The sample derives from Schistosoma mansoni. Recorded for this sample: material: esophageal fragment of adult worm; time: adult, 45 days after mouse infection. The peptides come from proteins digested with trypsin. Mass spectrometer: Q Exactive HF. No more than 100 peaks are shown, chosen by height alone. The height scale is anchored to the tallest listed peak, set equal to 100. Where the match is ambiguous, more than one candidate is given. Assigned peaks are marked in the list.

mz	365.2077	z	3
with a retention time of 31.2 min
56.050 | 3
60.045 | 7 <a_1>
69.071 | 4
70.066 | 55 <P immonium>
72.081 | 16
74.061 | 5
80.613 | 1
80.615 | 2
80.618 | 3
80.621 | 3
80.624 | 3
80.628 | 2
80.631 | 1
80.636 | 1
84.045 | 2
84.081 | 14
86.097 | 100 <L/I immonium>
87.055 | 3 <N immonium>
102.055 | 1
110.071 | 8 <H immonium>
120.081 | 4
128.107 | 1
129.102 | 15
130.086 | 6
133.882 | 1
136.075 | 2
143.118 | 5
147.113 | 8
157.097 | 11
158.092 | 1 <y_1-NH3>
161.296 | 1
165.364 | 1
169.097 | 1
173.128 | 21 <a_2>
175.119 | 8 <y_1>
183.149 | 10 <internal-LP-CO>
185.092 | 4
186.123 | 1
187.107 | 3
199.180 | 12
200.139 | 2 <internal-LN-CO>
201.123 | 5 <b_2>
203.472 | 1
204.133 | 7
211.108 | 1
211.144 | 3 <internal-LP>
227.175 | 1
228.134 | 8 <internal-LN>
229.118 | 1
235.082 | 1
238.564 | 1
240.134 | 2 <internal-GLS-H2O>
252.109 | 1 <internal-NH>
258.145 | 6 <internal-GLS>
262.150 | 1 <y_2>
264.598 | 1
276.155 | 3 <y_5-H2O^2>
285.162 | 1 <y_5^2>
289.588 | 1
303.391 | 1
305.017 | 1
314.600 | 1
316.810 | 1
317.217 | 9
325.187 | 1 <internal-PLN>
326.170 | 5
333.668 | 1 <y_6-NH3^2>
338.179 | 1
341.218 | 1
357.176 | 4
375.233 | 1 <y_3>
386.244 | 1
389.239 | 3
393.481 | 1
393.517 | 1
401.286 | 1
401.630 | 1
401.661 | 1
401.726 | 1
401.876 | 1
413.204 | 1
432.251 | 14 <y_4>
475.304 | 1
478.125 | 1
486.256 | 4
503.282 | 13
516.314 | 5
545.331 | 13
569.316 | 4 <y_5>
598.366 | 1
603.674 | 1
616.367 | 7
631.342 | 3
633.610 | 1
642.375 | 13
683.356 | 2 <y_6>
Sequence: SLPLNHGLSR (almost certain)
Mods: none
Precursor mass error: -2.5 ppm
Explained intensity: 52%
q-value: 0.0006
Protein: Lamin B receptor (ERG24) (A0A3Q0KKM9)
Residues: 94-103
Precursor neutral mass: 1092.601 Da
Order taken from the database: S1-L2, P3-L4